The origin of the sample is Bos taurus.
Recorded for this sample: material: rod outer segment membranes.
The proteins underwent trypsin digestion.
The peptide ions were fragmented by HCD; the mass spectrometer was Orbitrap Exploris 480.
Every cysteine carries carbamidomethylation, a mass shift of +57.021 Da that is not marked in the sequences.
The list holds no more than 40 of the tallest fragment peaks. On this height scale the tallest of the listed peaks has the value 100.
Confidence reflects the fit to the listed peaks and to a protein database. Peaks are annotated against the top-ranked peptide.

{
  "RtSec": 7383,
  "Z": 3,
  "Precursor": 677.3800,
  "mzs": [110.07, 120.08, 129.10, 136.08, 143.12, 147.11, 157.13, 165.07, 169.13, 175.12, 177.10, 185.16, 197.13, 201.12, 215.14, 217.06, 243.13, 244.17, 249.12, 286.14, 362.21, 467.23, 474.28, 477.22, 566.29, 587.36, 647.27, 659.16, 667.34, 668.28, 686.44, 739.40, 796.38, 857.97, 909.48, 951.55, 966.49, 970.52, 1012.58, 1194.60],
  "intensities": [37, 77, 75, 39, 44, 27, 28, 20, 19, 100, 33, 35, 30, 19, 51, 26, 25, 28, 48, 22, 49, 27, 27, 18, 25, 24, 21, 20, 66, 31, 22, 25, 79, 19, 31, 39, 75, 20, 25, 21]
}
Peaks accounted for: y1 +R at 175.12, y3 +YE at 467.23, y4 +V at 566.29, y5 +T at 667.34, y6 +E at 796.38, y7 +L at 909.48, y8 +G at 966.49, y10 +DL at 1194.60, b9 at 951.55, a2 at 185.16, internal DAV at 286.14, imm. Y at 136.08
Interpretation: VLKPLDAVDLGLETVYER
Confidence in the match: very strong, 99%
Close rivals: none close
Mods: none
Chemical formula: C92H152N22O29
Mass error: +4.2 ppm
Intensity explained: 39%
Bonds covered: 9 of 17
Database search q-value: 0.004
Neutral mass: 2029.118 Da
Residues whose order the peaks leave open: V1-V8, Y16-E17